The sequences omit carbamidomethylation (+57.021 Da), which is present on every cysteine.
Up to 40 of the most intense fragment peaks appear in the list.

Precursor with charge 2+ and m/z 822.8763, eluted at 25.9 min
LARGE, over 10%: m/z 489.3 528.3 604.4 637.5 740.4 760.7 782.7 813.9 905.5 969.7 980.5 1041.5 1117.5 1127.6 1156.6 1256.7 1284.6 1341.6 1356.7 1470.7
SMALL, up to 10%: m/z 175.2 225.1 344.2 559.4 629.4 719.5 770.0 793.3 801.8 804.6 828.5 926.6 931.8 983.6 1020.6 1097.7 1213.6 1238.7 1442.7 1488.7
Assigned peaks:
ion	m/z
y(1)	175.2
y(5)	489.3
y(6)	604.4
y(7)	719.5
y(9)	905.5
y(10)	1020.6
y(11)	1117.5
y(11)²⁺	559.4
y(12)²⁺	637.5
b(4)	528.3
b(6)	740.4
b(8)	926.6
b(9)	1041.5
b(10)	1156.6
b(11)	1213.6
b(12)	1284.6
b(13)	1341.6
b(14)	1470.7
b(2)-H2O	225.1
a(14)	1442.7
a(12) or y(12)-NH3	1256.7
p-H2O²⁺	813.9
Plausible peptides:
- [Acetyl]-SLERPDSVDDGAGER 99%
PTMs: acetylation on the N-terminus
Calculated monoisotopic mass: 1643.7387 Da
Intensity explained: 80%
Backbone bonds with an ion: 11 of 14
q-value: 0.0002
Measured neutral mass: 1643.738 Da

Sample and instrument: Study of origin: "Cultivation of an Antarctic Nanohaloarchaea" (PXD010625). Sample conditions: run type: fraction series; organism: Candidatus Nanohaloarchaeum antarcticus with Halorubrum lacusprofundi (enrichment co-culture); material: cells (whole cell protein extract); extract: SDS-PAGE gel slice, in-gel trypsin digest; fraction: gel slice 52-95 kDa. For digestion, trypsin was used. The peptides were measured on Orbitrap Fusion Lumos. Fragment masses are of low resolution, good to about 0.5 m/z.